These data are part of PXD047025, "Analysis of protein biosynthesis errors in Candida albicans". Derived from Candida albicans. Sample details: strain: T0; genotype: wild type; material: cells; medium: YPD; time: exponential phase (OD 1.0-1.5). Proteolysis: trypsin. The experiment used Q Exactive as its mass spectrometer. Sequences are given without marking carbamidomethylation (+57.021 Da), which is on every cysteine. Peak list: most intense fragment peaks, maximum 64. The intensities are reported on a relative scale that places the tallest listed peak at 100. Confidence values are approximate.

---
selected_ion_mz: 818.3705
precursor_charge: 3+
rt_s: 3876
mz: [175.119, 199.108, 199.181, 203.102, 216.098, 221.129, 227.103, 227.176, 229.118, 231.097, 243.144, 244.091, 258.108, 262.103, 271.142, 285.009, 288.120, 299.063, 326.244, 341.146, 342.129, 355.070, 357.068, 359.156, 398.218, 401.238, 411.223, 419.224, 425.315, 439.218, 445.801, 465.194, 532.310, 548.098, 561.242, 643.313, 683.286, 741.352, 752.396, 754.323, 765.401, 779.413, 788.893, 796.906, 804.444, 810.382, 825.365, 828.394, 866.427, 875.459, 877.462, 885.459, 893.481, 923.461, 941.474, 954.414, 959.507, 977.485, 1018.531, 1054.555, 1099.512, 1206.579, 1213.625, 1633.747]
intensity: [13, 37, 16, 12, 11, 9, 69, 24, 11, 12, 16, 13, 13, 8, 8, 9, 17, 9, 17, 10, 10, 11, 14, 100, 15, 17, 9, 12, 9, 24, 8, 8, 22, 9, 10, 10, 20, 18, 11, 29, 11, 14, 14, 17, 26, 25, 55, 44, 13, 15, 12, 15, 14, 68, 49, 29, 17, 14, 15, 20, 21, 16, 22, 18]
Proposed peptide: IFHVDESLIDDSQEAADEYEK
How sure: secure, 99%
Modifications: none
Chemical formula: C106H157N25O42
Calculated monoisotopic mass: 2452.0918 Da
Share of listed intensity explained: 32%
Source protein: Glucosamine/galactosamine-6-phosphate isomerase domain-containing protein (CAALFM_C209970CA, Q59YH1)
Taxon: Candida albicans
Assignments: 439.218 [y3], 683.286 [y5], 754.323 [y6], 825.365 [y7], 954.414 [y8], 398.218 [b3], 741.352 [b6], 828.394 [b7], 941.474 [b8], 1054.555 [b9], 810.382 [b7-H2O], 923.461 [b8-H2O], 258.108 [int AAD]